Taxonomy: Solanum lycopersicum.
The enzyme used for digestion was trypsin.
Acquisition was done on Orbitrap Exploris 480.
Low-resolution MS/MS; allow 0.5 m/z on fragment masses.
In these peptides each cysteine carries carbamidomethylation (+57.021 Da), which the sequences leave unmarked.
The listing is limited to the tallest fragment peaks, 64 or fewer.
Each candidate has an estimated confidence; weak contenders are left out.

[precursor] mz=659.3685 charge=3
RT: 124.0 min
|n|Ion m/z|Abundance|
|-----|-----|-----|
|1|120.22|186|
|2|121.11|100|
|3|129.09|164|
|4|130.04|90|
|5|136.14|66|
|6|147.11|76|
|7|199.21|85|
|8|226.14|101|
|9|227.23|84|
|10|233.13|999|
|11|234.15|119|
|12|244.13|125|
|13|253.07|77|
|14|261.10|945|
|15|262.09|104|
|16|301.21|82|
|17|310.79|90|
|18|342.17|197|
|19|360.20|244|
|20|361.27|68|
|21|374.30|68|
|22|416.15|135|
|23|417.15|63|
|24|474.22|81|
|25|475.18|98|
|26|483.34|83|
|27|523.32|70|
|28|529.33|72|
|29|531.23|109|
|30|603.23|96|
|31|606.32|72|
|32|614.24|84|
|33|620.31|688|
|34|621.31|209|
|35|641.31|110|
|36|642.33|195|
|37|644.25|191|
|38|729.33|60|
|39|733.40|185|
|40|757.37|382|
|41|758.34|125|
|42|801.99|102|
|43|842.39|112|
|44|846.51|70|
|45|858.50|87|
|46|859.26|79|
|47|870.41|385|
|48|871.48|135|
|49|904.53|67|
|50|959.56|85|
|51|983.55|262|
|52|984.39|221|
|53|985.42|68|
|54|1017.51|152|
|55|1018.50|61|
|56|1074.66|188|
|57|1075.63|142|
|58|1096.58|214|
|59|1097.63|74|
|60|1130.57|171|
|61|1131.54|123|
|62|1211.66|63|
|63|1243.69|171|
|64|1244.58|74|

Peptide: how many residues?
It has 16 residues.

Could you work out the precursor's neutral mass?
The value is 1975.084 Da, the product of (m/z − 1.00728) and 3.

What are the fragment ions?
147.11 = y1 +K; 360.20 = y3 +VN; 523.32 = y4 +Y; 620.31 = y5 +P; 310.79 = y5++; 733.40 = y6 +L; 846.51 = y7 +L; 959.56 = y8 +L; 1074.66 = y9 +D; 1211.66 = y10 +H; 606.32 = y10++; 801.99 = y13++ +LDY; 374.30 = b3 +LFI; 1017.51 = b8; 1130.57 = b9 +L; 1243.69 = b10 +L; 129.09 = y1-H2O; 342.17 = y3-H2O; 603.23 = y5-NH3; 233.13 = a2; 261.10 = y2 or b2; 858.50 = b14++ or y14++; 136.14 = Y immonium; 361.27 = y3 M+1; 621.31 = y5 M+1; 1018.50 = b8 M+1; 1075.63 = y9 M+1; 1131.54 = b9 M+1; 1244.58 = b10 M+1

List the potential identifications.
- LFILDYHDLLLPYVNK (near certain, 99%)

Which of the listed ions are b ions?
b3, b8, b9 and b10.

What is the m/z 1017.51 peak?
m/z 1017.51, ion b8, the first 8 residues (LFILDYHD), charge 1+.

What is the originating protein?
Lipoxygenase (loxC, Q96573), residues 460 to 475 (shared; other genes: 2).

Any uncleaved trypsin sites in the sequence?
No missed cleavages.